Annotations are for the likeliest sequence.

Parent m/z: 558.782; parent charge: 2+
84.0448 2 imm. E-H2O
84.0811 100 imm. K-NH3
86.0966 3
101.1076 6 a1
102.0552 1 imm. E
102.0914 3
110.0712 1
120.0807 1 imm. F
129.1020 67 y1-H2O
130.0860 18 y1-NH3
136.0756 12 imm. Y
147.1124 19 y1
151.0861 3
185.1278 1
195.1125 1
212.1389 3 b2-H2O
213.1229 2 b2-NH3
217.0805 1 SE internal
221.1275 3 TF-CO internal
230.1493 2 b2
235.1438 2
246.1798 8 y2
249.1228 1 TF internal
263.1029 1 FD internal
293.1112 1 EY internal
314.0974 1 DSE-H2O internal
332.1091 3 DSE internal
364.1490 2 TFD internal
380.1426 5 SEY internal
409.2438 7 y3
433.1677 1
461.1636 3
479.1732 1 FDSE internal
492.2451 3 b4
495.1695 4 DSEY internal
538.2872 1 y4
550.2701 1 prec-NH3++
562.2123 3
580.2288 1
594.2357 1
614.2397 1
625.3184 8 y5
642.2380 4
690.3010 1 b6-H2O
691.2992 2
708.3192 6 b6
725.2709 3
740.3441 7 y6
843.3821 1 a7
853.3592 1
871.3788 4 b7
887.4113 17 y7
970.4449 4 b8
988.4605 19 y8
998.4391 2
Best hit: KTFDSEYVK (secure)
Mods: none | Calculated mass: 1115.5499 Da | Matched intensity: 91% | Observed mass: 1115.549 Da | Residues the ladder does not order: none

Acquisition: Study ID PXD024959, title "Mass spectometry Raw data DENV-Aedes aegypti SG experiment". Species listed for the study: Aedes aegypti and Dengue virus. Protease used: trypsin.